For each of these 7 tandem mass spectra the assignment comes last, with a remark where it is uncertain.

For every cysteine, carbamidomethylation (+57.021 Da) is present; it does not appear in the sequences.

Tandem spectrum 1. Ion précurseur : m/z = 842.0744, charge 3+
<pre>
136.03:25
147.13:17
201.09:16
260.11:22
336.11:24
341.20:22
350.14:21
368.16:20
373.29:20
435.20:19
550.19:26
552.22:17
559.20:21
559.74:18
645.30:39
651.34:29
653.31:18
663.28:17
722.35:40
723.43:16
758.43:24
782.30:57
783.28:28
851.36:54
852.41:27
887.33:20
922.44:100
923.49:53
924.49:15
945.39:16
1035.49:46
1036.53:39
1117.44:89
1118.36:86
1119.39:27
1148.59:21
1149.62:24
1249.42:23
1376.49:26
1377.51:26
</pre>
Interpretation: MVHN[+0.9840]GIEYGDMQLIAEAYDLLK, probability 95%
Modified residues: deamidation on N4 | Chemical formula: C112H174N26O36S2 | Calculated mass: 2523.2025 Da | Precursor mass error: -0.5 ppm
Peak labels: 147.13: y1 | 260.11: y2 | 373.29: y3 | 651.34: y5 | 722.35: y6 | 851.36: y7 | 922.44: y8 | 1035.49: y9 | 1148.59: y10 | 368.16: b3 | 653.31: b6 | 782.30: b7 | 945.39: b8 | 1117.44: b10 | 559.20: b10²⁺ | 1376.49: b12 | 350.14: b3-H2O | 136.03: Imm-Y | 723.43: y6+i | 783.28: b7+i | 852.41: y7+i | 923.49: y8+i | 1377.51: b12+i

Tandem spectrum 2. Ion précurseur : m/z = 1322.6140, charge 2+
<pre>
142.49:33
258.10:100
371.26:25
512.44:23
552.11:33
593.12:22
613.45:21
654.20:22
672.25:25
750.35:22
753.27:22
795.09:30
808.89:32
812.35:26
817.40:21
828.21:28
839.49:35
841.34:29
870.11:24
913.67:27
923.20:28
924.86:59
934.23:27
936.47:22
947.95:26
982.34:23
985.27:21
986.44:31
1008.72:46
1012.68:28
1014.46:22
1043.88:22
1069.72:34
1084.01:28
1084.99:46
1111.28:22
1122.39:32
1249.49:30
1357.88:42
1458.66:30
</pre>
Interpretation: AWMSPADQPHQNFM[+15.9949]FPEEVLPR as its M+1 isotope, probability 55%
Peak labels: 613.45: y5 | 839.49: y7 | 986.44: y8 | 1084.99: y18²⁺ | 258.10: b2 | 1249.49: b11 | 371.26: b3-H2O | 870.11: y14-H2O²⁺ or b8-NH3

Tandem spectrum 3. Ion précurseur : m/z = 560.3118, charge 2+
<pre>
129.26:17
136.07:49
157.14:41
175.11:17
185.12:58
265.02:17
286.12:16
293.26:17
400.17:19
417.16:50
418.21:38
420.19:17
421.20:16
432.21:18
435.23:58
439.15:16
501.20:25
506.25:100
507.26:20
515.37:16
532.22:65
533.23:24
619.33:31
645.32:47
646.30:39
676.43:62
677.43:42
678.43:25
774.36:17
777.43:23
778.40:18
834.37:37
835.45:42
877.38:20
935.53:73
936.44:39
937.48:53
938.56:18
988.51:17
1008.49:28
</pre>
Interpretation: IATGTGIAPYR, probability 99%
Modified residues: none | Chemical formula: C50H82N14O15 | Calculated mass: 1118.6084 Da | Precursor mass error: +0.6 ppm
Peak labels: 175.11: y1 | 435.23: y3 | 506.25: y4 | 619.33: y5 | 676.43: y6 | 777.43: y7 | 834.37: y8 | 935.53: y9 | 185.12: b2 | 286.12: b3 | 501.20: b6 | 417.16: y3-H2O | 988.51: y10-H2O | 157.14: a2 | 136.07: Imm-Y | 507.26: y4+i | 936.44: y9+i

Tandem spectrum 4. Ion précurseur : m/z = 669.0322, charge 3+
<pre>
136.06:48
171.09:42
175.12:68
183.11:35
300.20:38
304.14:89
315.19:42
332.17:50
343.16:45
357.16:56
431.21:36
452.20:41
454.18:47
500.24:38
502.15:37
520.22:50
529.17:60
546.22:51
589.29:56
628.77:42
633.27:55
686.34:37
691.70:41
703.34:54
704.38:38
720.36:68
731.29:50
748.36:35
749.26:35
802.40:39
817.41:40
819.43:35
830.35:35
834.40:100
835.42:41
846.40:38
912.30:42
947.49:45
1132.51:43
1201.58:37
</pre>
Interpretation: LGQLALAHN[+0.9840]GNLVNTAELR, probability 45% / LGQ[+0.9840]LALAHNGNLVNTAELR, probability 35% / LGQLALAHNGN[+0.9840]LVNTAELR, probability 5%
Positional isomers that this scan does not fully resolve.
Peak labels under the best match: 175.12: y1 | 589.29: y5 | 703.34: y6 | 802.40: y7 | 1201.58: y11 | 171.09: b2 | 546.22: b11²⁺

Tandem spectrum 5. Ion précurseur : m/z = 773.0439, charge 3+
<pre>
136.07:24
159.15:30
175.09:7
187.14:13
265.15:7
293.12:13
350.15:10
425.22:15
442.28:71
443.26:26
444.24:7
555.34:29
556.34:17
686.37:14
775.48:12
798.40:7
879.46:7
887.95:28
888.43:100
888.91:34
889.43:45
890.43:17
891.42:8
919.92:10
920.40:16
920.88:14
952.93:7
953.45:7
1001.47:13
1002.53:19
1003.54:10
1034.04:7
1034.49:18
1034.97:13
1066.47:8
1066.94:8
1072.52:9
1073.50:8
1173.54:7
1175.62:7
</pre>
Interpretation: unidentified

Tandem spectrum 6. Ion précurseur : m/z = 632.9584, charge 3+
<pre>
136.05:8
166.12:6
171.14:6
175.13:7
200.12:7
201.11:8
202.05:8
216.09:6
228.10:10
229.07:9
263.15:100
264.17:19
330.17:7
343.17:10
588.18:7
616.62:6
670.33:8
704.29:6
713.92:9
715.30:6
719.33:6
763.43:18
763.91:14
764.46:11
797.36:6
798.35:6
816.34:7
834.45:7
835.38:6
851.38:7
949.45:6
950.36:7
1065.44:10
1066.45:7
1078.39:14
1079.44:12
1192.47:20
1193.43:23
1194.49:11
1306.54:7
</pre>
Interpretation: GGLDFTKDDENINSQPF, probability 99%
Modified residues: none | Chemical formula: C82H121N21O31 | Calculated mass: 1895.8537 Da | Precursor mass error: -0.2 ppm
Peak labels: 166.12: y1 | 263.15: y2 | 1306.54: y11 | 704.29: y12²⁺ | 228.10: b3 | 343.17: b4 | 719.33: b7 | 834.45: b8 | 949.45: b9 | 1078.39: b10 | 1192.47: b11 | 816.34: b8-H2O | 200.12: a3 | 1079.44: b10+i

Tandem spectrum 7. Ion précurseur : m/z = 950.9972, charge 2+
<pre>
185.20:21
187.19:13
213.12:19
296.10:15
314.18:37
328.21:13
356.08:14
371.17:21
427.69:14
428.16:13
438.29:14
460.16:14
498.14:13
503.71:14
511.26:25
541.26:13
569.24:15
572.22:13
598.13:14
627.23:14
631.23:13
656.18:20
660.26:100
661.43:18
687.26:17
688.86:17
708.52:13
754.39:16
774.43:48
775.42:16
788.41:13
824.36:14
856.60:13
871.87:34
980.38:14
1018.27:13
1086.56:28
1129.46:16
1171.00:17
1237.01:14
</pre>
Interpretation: LVTLN[+0.9840]GTDAQINPSELSK, probability 80%
Peak labels: 660.26: y6 | 774.43: y7 | 1086.56: y10 | 213.12: b2 | 314.18: b3 | 296.10: b3-H2O | 185.20: a2 | 661.43: y6+i | 775.42: y7+i

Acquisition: Origin (species): Trichodesmium erythraeum IMS101. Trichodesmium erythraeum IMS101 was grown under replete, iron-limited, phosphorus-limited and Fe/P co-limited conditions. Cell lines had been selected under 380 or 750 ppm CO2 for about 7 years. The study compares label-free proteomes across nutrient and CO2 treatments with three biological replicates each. Conditions of this sample: strain: IMS101. For digestion, trypsin was used. Instrument for these spectra: Orbitrap Fusion. Fragments were measured at unit resolution, so match them within 0.5 m/z.